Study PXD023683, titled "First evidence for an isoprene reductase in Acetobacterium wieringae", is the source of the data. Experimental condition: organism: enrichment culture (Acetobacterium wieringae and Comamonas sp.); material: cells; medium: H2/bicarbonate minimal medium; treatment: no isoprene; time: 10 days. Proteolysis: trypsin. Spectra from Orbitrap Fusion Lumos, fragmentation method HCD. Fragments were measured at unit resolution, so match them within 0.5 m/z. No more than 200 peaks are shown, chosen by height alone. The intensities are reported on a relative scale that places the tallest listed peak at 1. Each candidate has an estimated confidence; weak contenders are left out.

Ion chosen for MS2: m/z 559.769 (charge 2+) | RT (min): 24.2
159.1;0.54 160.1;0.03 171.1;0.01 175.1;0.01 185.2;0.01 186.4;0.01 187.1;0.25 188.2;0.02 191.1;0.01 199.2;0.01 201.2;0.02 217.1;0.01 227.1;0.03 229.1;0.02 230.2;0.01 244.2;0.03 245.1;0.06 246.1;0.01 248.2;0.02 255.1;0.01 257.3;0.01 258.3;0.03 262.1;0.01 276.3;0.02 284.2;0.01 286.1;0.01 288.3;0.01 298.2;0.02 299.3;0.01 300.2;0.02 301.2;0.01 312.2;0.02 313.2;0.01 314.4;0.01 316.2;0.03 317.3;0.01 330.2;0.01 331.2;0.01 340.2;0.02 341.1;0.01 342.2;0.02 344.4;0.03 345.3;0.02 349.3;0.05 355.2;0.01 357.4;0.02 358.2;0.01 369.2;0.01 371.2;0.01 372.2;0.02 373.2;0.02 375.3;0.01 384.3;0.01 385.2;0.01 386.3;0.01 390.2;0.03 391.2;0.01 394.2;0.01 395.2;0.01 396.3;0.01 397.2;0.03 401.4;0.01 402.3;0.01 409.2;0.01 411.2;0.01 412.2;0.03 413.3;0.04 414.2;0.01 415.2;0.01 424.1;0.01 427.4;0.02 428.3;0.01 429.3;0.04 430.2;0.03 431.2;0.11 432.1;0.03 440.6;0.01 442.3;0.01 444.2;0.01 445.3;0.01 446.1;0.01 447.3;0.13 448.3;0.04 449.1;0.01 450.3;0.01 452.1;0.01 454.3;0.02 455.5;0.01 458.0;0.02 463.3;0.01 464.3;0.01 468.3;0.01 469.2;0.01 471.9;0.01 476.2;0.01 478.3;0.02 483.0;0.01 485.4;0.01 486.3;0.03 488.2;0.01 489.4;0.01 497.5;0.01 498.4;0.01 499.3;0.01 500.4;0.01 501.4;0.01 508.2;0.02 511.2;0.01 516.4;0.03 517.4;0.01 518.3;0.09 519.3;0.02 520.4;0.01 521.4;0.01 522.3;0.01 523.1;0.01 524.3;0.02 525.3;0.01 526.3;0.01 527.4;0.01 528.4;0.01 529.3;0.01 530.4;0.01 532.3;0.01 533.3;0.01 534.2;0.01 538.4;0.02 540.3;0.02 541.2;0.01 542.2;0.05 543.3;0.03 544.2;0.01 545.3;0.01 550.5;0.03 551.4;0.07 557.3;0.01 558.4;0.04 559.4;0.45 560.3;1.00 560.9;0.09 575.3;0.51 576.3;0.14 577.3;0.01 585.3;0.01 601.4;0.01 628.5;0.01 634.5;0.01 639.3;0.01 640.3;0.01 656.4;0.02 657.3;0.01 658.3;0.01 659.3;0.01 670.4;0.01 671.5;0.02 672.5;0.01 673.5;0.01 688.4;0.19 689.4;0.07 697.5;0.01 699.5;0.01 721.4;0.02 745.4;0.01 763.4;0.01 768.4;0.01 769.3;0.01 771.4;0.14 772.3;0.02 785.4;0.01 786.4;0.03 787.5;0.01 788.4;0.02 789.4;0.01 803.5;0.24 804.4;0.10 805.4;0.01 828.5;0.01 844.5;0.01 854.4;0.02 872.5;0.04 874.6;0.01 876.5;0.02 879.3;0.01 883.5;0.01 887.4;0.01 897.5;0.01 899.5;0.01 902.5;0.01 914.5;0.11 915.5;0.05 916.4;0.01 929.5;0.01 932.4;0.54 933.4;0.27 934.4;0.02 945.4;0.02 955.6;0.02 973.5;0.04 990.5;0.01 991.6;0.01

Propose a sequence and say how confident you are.
SVEDIGAGNEK 99%

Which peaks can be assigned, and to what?
y2+ 276.3; y3+ 390.2; y4+ 447.3; y5+ 518.3; y6+ 575.3; y7+ 688.4; y8+ 803.5; y9+ 932.4; b2+ 187.1; b3+ 316.2; b4+ 431.2; y3-H2O+ 372.2; y3-NH3+ 373.2; y4-H2O+ 429.3; y6-H2O+ 557.3; y8-H2O+ 785.4; y8-NH3+ 786.4; y9-H2O+ 914.5; b3-H2O+ 298.2; b4-H2O+ 413.3; a2+ 159.1; y3+ isotope 391.2; b4-H2O+ isotope 414.2; b4+ isotope 432.1; y4+ isotope 448.3; y5+ isotope 519.3; y6+ isotope 576.3; y7+ isotope 689.4; y8-NH3+ isotope 787.5; y8+ isotope 804.4; y9+ isotope 933.4